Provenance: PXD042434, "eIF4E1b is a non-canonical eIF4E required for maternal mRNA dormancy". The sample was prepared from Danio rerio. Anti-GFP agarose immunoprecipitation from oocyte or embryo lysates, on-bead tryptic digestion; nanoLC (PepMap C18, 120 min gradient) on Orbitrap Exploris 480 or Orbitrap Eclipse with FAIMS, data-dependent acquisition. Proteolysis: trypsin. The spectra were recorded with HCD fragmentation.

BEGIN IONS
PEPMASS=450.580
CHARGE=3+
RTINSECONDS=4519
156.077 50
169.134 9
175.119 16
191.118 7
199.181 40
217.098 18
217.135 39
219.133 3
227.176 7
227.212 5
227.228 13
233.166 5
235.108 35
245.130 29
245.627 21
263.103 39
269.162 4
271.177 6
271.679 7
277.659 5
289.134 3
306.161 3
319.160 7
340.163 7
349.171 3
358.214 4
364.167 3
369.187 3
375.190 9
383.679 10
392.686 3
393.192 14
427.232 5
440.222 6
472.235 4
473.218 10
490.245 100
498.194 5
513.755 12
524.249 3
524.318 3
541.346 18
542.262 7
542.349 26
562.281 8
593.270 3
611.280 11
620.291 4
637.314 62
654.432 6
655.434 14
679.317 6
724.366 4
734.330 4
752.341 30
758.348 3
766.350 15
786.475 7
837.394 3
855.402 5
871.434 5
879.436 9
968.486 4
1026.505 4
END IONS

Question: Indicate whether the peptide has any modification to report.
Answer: No modifications to list.

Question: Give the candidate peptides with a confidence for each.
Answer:
#1 LLPFLSHDSALH: near certain, 99%

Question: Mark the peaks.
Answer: y1 156.077; a2 199.181; b2 227.176; y2 269.162; y6^2+ 340.163; internal LPF 358.214; y10^3+ 375.190; y7^2+ 383.679; y4 427.232; y8^2+ 440.222; y9^2+ 513.755; y5-H2O 524.249; y5 542.262; y10^2+ 562.281; y6 679.317; y7 766.350; y8 879.436; y9 1026.505